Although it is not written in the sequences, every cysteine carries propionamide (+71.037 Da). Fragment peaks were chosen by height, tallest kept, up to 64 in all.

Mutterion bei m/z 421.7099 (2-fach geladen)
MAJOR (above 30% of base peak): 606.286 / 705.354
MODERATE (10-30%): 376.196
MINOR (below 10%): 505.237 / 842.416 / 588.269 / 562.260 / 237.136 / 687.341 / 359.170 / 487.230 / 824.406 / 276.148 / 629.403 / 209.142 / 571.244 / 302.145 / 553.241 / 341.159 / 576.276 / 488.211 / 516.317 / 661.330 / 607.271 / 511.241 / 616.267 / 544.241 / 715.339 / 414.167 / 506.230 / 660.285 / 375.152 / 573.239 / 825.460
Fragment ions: 376.196 y3 +NSR; 606.286 y5 +ET; 705.354 y6 +V; 237.136 b2 +HV; 359.170 y3-NH3; 588.269 y5-H2O; 687.341 y6-H2O; 209.142 a2; 842.416 prec
Peptide call: HVETNSR
Match confidence: weak, 50%
Could also be: HVTENSR - very weak, 35%; something unlisted - very weak, 15%
Measured neutral mass: 841.405 Da

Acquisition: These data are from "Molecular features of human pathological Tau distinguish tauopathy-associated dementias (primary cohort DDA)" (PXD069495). organism=Homo sapiens. Sample conditions: material: cerebral cortex; clinical group: chronic traumatic encephalopathy; extract: sarkosyl-insoluble fraction. Proteins were digested with trypsin. What were the spectra measured on? timsTOF Pro.